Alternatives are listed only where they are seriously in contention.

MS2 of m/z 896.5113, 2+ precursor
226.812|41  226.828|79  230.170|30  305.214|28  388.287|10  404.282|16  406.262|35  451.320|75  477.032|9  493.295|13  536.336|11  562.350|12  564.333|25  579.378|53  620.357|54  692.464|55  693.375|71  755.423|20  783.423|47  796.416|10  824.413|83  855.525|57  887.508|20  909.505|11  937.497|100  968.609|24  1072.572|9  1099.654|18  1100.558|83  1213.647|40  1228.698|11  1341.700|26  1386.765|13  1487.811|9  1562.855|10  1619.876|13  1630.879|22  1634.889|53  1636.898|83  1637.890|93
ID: [TMTpro]-TSAEMLYLQK[TMTpro] (0.99)
Modifications: a TMTpro tag on the N-terminus and a TMTpro tag on K10
Molecular formula: C68[13C]14H136N14[15N]4O23S
Theoretical neutral mass: 1791.0098 Da
Intensity explained: 60%
Annotated peaks: 305.214 = tag ion | 406.262 = b_1 | 451.320 = y_1 | 493.295 = b_2 | 536.336 = a_3 | 562.350 = y_2-NH3 | 564.333 = b_3 | 579.378 = y_2 | 692.464 = y_3 | 693.375 = b_4 | 796.416 = a_5 | 824.413 = b_5 | 855.525 = y_4 | 887.508 = p-H2O(2+) | 909.505 = a_6 | 937.497 = b_6 | 968.609 = y_5 | 1072.572 = a_7 | 1099.654 = y_6 | 1100.558 = b_7 | 1213.647 = b_8 | 1228.698 = y_7 | 1341.700 = b_9 | 1386.765 = y_9

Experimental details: The digestion used trypsin. Run on Orbitrap Fusion Lumos.